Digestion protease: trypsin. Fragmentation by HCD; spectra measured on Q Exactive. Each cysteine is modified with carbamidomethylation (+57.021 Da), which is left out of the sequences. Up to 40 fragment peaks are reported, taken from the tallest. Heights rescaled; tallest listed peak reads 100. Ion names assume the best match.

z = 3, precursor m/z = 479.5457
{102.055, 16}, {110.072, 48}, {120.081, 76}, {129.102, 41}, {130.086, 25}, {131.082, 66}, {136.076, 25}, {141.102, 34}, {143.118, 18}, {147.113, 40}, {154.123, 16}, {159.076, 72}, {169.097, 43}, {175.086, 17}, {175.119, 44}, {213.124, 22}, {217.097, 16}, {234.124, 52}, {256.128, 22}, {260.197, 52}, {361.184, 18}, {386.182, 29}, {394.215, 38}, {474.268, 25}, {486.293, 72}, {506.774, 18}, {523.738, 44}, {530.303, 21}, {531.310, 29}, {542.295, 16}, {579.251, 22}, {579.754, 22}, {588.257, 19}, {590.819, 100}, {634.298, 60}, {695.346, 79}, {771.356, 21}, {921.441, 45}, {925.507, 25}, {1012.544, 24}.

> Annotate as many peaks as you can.
175.119 [y1 +R] | 361.184 [y3 +AD] | 474.268 [y4 +L] | 634.298 [y5 +C] | 771.356 [y6 +H] | 386.182 [y6++] | 523.738 [y9++ +SST] | 588.257 [y10++ +E] | 579.251 [y10-H2O++] | 234.124 [a2] | 102.055 [imm. E] | 110.072 [imm. H] | 120.081 [imm. F] | 579.754 [y10-H2O++ M+1]

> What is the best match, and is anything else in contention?
- NFESSTHCLADR [0.99]

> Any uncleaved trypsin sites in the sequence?
None were missed.

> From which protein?
Cation-independent mannose-6-phosphate receptor (Igf2r, Q07113), residues 1736 to 1747.

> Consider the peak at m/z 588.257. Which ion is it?
The peak at m/z 588.257 is assigned to y10++, which represents the last 10 residues (ESSTHCLADR), charge 2+.